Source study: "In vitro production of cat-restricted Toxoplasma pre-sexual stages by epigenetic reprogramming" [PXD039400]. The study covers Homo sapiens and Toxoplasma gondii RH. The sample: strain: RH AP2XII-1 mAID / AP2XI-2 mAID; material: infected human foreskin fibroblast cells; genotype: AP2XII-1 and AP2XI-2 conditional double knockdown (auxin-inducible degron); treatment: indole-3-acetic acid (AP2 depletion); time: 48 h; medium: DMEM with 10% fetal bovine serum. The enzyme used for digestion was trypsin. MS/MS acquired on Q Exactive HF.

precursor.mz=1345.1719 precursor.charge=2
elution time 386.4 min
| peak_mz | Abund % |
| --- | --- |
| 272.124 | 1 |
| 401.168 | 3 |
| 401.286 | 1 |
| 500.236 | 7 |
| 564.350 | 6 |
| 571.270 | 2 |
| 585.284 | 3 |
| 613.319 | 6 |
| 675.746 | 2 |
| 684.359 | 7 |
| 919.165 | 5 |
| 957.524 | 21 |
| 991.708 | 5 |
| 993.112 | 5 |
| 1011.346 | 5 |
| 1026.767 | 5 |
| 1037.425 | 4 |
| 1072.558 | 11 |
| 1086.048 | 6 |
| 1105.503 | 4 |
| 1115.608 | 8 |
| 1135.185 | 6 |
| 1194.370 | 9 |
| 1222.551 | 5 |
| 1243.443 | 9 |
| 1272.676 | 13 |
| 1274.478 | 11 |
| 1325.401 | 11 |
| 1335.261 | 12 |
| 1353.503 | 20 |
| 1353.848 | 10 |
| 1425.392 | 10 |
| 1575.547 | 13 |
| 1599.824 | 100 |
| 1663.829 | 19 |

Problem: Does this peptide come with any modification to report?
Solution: The answer is yes: oxidation on M13.

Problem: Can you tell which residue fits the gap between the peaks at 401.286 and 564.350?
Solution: The residue matching the gap of 163.064 is tyrosine (Y), residue mass 163.063.

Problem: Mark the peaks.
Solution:
272.12 b3
401.17 b4
401.29 y3
500.24 b5
564.35 y4
613.32 b6
684.36 b7
957.52 y7
1072.56 y8
1272.68 y10
1599.82 y13-CH4SO
1663.83 y13

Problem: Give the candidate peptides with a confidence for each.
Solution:
1. GDVEVLAINDPFM[+15.9949]SLDYMVYLLR (0.99)

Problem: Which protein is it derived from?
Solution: Glyceraldehyde-3-phosphate dehydrogenase (TGVEG_289690, A0A125YJ41, Toxoplasma gondii), residues 174 to 196 (other genes whose proteins hold it: 1).